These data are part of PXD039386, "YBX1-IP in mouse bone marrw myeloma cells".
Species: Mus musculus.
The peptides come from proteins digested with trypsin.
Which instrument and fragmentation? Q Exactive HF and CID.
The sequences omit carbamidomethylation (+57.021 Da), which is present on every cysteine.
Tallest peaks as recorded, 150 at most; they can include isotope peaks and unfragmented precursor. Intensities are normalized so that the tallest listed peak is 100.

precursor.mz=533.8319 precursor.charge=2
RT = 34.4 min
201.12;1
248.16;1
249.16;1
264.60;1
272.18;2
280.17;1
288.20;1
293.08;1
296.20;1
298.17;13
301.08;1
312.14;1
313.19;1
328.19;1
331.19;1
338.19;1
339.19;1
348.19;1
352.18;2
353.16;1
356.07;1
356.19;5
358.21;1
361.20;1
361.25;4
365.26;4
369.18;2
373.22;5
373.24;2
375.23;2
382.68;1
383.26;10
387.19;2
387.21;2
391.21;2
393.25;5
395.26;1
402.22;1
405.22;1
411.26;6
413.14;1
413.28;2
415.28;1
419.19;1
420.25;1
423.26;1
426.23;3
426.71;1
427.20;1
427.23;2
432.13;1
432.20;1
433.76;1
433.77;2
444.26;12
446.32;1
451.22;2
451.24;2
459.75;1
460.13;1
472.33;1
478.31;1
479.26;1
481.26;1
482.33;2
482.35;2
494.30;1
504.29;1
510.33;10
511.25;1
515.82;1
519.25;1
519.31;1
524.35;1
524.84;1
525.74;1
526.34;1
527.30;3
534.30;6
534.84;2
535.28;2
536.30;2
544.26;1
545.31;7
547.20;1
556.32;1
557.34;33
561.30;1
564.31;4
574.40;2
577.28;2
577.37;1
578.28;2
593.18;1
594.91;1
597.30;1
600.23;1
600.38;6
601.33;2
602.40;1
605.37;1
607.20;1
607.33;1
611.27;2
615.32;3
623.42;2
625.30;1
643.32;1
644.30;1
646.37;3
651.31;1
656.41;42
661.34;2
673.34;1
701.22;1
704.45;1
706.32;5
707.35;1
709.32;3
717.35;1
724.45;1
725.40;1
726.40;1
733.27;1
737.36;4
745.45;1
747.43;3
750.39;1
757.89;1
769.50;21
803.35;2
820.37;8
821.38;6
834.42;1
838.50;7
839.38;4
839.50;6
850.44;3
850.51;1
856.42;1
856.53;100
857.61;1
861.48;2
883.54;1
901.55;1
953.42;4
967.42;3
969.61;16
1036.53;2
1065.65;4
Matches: {"PISLVLAPTR": 0.99}
Precursor error: -5.0 ppm | Matched intensity: 54% | Cleavages seen: 7 of 9 | Neutral mass: 1065.649 Da | Stretches of unproven order: P8-R10
Ions assigned: 280.17 = b(3)-H2O+, 298.17 = b(3)+, 356.19 = y(3)-NH3+, 373.22 = y(3)+, 383.26 = a(4)+, 393.25 = b(4)-H2O+, 411.26 = b(4)+, 413.28 = ISLV internal, 420.25 = y(8)-NH3++, 427.23 = y(4)-NH3+, 444.26 = y(4)+, 510.33 = b(5)+, 524.84 = p-H2O++, 557.34 = y(5)+, 623.42 = b(6)+, 656.41 = y(6)+, 769.50 = y(7)+, 856.53 = y(8)+, 969.61 = y(9)+